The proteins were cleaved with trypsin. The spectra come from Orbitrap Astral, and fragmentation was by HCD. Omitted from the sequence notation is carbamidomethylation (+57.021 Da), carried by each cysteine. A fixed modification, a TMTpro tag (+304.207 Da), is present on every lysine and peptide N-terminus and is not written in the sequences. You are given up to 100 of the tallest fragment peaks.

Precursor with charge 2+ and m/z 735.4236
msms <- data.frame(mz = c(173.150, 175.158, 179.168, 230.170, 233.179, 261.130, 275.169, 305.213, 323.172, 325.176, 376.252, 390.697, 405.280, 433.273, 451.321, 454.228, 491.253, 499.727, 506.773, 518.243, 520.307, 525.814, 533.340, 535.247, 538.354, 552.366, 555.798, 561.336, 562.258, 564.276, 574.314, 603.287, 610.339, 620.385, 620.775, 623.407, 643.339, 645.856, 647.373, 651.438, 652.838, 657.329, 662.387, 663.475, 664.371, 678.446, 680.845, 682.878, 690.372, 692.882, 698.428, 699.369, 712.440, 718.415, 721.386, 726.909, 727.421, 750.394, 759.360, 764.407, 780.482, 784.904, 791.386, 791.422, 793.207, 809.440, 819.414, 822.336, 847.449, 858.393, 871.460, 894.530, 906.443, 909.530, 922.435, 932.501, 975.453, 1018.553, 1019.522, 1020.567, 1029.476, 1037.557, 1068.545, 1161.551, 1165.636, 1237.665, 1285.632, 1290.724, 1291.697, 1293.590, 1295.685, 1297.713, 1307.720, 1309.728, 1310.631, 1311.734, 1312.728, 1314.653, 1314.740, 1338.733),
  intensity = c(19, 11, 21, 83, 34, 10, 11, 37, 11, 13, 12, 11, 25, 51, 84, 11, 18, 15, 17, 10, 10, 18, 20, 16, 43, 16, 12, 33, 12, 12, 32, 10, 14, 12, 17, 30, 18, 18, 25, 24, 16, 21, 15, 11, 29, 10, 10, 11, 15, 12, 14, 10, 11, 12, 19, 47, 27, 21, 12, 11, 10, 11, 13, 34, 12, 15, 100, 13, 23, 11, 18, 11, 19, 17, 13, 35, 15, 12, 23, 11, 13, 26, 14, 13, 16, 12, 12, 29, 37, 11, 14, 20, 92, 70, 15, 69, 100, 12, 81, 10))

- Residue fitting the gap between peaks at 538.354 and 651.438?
  The gap equals 113.084 and corresponds to leucine or isoleucine (L/I), which has a residue mass of 113.084.

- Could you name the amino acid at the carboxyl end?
  It is lysine (K).

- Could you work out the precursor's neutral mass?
  A neutral mass of 1468.833 Da follows from (m/z − 1.00728) × 2.

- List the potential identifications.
    QQEEISK - very high

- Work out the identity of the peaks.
  451.321 y1, 538.354 y2, 651.438 y3, 780.482 y4, 909.530 y5, 433.273 b1, 561.336 b2, 690.372 b3, 819.414 b4, 932.501 b5, 1019.522 b6, 1020.567 y6-NH3, 405.280 a1, 533.340 a2, 662.387 a3, 791.422 a4, 726.909 p-NH3++, 305.213 intact tag

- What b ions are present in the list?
  b1, b2, b3, b4, b5 and b6.

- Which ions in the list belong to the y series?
  y1, y2, y3, y4 and y5.

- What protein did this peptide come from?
  Macrophage scavenger receptor types I and II (MSR1, P21757), residues 208 to 214.